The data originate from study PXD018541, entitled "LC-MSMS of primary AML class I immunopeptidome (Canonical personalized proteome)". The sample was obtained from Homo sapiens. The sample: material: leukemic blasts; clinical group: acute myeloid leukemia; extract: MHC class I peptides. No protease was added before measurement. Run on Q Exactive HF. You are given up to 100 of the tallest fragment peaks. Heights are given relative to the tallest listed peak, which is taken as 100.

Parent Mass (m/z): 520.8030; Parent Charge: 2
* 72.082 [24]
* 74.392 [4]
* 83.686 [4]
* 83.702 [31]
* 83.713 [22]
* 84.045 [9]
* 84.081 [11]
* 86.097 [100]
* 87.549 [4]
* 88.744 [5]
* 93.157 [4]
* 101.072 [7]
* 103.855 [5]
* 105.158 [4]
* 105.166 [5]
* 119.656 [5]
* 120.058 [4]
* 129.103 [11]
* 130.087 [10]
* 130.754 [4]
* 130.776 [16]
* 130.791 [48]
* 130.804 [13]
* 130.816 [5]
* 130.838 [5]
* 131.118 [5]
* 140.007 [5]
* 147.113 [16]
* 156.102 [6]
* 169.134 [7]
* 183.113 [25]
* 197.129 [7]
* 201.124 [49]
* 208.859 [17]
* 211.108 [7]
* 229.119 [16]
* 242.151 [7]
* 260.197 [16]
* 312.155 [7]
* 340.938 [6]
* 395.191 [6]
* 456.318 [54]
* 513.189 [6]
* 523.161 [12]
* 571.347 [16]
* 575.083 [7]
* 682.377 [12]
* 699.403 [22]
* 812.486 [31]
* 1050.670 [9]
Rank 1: EVLQDPVLK (confident, 99%)
Intensity explained: 60%; Precursor neutral mass: 1039.591 Da
Fragment ions:
mz,ion
72.082,Imm-V
84.045,Imm-E-H2O
84.081,Imm-K-NH3
86.097,Imm-L/I
101.072,Imm-Q
129.103,y1-H2O
130.087,y1-NH3
147.113,y1
169.134,internal-PV-CO
197.129,internal-PV
201.124,a2
211.108,b2-H2O
229.119,b2
242.151,internal-LQ
260.197,y2
312.155,internal-DPV
456.318,y4
571.347,y5
682.377,y6-NH3
699.403,y6
812.486,y7